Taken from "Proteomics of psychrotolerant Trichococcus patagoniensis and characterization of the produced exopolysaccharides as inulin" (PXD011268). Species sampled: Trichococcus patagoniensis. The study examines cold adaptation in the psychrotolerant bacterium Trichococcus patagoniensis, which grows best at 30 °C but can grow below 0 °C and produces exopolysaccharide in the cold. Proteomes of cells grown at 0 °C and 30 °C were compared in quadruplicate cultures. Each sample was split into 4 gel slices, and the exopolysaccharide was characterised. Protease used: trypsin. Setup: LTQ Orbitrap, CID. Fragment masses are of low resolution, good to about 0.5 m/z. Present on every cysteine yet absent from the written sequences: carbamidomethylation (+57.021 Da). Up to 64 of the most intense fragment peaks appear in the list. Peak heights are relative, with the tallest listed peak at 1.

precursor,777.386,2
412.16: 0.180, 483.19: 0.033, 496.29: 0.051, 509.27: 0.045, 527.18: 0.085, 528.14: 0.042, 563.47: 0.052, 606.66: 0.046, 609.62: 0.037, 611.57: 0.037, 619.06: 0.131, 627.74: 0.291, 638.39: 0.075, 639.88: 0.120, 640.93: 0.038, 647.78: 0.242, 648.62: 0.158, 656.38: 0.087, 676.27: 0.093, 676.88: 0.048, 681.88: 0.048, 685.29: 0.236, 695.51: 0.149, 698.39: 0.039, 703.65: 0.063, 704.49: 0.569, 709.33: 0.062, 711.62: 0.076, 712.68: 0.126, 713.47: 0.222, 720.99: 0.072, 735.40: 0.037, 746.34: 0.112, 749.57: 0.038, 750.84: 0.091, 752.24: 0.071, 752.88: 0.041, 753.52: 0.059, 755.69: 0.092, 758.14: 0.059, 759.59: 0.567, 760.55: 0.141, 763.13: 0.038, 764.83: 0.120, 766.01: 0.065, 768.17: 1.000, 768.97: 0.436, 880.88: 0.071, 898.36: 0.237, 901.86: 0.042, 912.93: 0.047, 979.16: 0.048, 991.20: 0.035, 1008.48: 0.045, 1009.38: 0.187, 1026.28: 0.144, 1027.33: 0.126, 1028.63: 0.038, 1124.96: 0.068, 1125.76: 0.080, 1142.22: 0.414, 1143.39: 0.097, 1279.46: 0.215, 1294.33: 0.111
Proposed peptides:
1. LADEVQNKEDHQK 0.99
Matched intensity: 46%; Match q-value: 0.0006; Protein's organism: Trichococcus patagoniensis; Order not shown by the fragments: L1-A2, E4-V5, Q6-E9
Peaks accounted for: y3 (412.16) | y4 (527.18) | b5 (528.14) | y10++ (627.74) | y5 or b6 (656.38) | y11-H2O++ (676.27) | y11++ (685.29) | b12++ (704.49) | b7-H2O (752.24) | precursor-H2O++ (768.17) | y7 or b8 (898.36) | b9-H2O or y8-NH3 (1009.38) | y8 (1026.28) | b10 (1142.22) | b10 13C (1143.39) | b11 (1279.46)